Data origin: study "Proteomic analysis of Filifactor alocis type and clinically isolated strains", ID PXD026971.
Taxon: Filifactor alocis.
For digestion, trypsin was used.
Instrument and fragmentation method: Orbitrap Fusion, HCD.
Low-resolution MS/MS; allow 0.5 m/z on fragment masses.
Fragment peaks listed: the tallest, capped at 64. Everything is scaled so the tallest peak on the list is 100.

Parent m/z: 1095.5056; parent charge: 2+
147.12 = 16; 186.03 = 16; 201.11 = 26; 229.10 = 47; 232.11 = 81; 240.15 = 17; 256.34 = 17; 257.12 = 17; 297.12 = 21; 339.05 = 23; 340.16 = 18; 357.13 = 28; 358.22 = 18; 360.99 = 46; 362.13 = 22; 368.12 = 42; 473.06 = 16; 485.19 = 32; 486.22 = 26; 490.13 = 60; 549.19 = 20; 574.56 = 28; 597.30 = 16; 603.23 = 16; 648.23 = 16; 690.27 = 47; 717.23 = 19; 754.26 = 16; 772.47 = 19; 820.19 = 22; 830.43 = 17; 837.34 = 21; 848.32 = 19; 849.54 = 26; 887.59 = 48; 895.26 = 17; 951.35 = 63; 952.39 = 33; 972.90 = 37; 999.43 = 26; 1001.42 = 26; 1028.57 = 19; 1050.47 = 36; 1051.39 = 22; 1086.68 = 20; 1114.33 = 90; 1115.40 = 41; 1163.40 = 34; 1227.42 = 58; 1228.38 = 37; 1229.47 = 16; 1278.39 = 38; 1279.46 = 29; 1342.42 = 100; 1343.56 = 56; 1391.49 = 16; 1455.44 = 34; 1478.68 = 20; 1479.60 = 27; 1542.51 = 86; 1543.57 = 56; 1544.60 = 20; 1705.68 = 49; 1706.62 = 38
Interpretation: VEQGAYSLDLYNM[+15.9949]TVEEGR
Est. probability: 0.99
Modified residues: oxidation on M13 | Formula: C93H144N24O35S | Theoretical neutral mass: 2188.9947 Da | Error: +0.9 ppm | Bonds covered: 14 of 18 | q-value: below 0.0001 | Species: Filifactor alocis | Order not shown by the fragments: V1-E2, G4-A5, T14-V15, G18-R19
Fragment annotation: 201.11 [a2] | 229.10 [b2] | 232.11 [y2] | 339.05 [b3-H2O] | 357.13 [b3] | 360.99 [y3] | 473.06 [y4-NH3] | 485.19 [b5] | 490.13 [y4] | 648.23 [b6] | 690.27 [y6] | 717.23 [b7-H2O] | 820.19 [y7-NH3 or a8] | 830.43 [b8-H2O] | 837.34 [y7] | 848.32 [b8] | 951.35 [y8] | 952.39 [y8 13C] | 1086.68 [prec-H2O++] | 1114.33 [y9] | 1115.40 [y9 13C] | 1227.42 [y10] | 1228.38 [y10 13C] | 1342.42 [y11] | 1343.56 [y11 13C] | 1455.44 [y12] | 1542.51 [y13] | 1543.57 [y13 13C] | 1705.68 [y14] | 1706.62 [y14 13C]